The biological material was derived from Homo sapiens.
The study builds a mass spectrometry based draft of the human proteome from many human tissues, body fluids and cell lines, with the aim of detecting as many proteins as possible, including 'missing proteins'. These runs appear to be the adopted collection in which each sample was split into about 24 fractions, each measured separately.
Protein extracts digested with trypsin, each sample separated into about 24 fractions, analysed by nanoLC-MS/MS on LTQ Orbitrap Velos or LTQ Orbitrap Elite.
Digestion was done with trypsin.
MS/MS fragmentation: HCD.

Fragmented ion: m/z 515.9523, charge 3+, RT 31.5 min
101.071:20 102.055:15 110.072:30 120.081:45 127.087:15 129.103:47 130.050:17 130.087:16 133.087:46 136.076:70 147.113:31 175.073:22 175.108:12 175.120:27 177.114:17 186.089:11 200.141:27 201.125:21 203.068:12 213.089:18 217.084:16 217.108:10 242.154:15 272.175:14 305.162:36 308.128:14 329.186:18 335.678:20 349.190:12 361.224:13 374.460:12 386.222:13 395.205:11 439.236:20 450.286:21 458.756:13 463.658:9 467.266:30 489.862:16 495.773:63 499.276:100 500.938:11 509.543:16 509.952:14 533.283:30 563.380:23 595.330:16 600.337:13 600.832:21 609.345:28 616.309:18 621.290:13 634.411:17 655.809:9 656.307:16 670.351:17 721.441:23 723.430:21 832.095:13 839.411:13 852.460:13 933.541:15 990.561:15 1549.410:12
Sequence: QSLQVGPDSAIFRK
Posterior probability: 99%
PTMs: none | Theoretical neutral mass: 1544.8311 Da | Matched intensity: 38% | Taxon: Homo sapiens | Stretches of unproven order: Q1-L3, Q4-V5, P7-D8, F12-R13
Marked peaks: 101.07 (a1), 120.08 (immonium F), 129.10 (y1-H2O), 130.09 (y1-NH3), 147.11 (y1), 329.19 (b3), 361.22 (y6++), 439.24 (b4-H2O), 450.29 (y3), 458.76 (y8-NH3++), 467.27 (y8++), 495.77 (y9++), 509.95 (parent-H2O+++), 563.38 (y4), 595.33 (b6-H2O), 600.34 (y11-H2O++), 600.83 (y11-NH3++), 609.35 (y11++), 634.41 (y5), 721.44 (y6), 933.54 (y8), 990.56 (y9)